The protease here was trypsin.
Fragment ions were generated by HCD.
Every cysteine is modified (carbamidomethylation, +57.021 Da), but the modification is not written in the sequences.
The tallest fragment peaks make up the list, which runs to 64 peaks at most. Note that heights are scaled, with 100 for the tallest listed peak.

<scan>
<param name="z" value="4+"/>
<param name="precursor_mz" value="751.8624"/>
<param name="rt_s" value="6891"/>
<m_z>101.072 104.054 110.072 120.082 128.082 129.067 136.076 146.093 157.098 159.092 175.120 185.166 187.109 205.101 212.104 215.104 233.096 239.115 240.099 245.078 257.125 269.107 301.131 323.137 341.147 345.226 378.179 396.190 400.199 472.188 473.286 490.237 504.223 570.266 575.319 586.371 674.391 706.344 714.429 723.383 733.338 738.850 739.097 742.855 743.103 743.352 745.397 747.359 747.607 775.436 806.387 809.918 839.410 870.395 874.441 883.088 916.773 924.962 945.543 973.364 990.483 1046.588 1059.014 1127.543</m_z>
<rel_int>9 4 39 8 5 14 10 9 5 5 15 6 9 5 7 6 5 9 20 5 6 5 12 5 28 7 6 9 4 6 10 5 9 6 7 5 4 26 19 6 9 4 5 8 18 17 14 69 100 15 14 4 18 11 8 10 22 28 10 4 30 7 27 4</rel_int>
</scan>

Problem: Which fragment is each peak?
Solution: 175.120 is y1, 345.226 is y3, 473.286 is y4, 586.371 is y5, 714.429 is y6, 745.397 is y12²⁺, 809.918 is y13²⁺, 874.441 is y14²⁺, 924.962 is y15²⁺, 990.483 is y16²⁺, 1059.014 is y17²⁺, 706.344 is y17³⁺, 1127.543 is y18²⁺, 806.387 is y19³⁺, 839.410 is y20³⁺, 883.088 is y21³⁺, 916.773 is y22³⁺, 257.125 is b2, 239.115 is b2-H2O, 240.099 is b2-NH3, 341.147 is b3-NH3, 472.188 is b4-NH3, 733.338 is b6-H2O, 870.395 is b7-H2O, 101.072 is a1, 747.359 is p-H2O⁴⁺, 747.607 is p-NH3⁴⁺, 187.109 is int VD-CO, 205.101 is int TM-CO, 215.104 is int VD, 233.096 is int TM, 269.107 is int HM, 301.131 is int YH, 400.199 is int VYH, 104.054 is Imm-M, 110.072 is Imm-H, 120.082 is Imm-F, 136.076 is Imm-Y

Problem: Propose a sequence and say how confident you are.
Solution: QQTMVYHHMTEEERFEVDQLQGLR, 0.99

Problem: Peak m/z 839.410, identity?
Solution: The peak at m/z 839.410 comes from y20³⁺, that is, the last 20 residues (VYHHMTEEERFEVDQLQGLR), charge 3+.